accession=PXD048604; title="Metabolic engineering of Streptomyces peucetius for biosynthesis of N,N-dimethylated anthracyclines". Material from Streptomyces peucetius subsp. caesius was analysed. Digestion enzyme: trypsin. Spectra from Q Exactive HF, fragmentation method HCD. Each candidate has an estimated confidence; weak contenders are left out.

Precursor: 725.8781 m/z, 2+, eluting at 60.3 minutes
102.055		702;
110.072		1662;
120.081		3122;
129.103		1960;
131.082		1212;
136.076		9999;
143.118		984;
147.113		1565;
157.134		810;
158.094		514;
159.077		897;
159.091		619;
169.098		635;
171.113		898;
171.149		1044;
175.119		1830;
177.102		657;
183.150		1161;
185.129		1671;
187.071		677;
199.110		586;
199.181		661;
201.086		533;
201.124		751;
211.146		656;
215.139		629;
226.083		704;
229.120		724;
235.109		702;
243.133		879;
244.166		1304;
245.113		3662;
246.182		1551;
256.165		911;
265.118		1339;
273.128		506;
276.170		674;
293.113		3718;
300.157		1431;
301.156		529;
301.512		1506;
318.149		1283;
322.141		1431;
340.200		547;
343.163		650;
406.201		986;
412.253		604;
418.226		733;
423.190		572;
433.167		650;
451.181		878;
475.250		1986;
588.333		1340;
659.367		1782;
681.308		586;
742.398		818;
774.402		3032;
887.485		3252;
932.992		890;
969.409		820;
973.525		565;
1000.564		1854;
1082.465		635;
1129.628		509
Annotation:
147.113: y1 +K
246.182: y2 +V
418.226: y4 +GD
475.250: y5 +G
588.333: y6 +L
659.367: y7 +A
774.402: y8 +D
887.485: y9 +L
1000.564: y10 +L
1129.628: y11 +E
159.077: b2 +SA
322.141: b3 +Y
451.181: b4 +E
129.103: y1-18
433.167: b4-18
131.082: a2
423.190: a4
300.157: int(LDA)
343.163: int(LGGD)
406.201: int(YEL)
102.055: immonium E
136.076: immonium Y
Peptide candidates:
1) SAYELLDALGGDVK (prob. 0.99)
Elemental formula: C64H103N15O23
Share of listed intensity explained: 47%
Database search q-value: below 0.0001
Source protein: Molybdopterin oxidoreductase family protein (OGH68_11240, A0ABY6I8A7)
Organism: Streptomyces peucetius
Observed mass: 1449.742 Da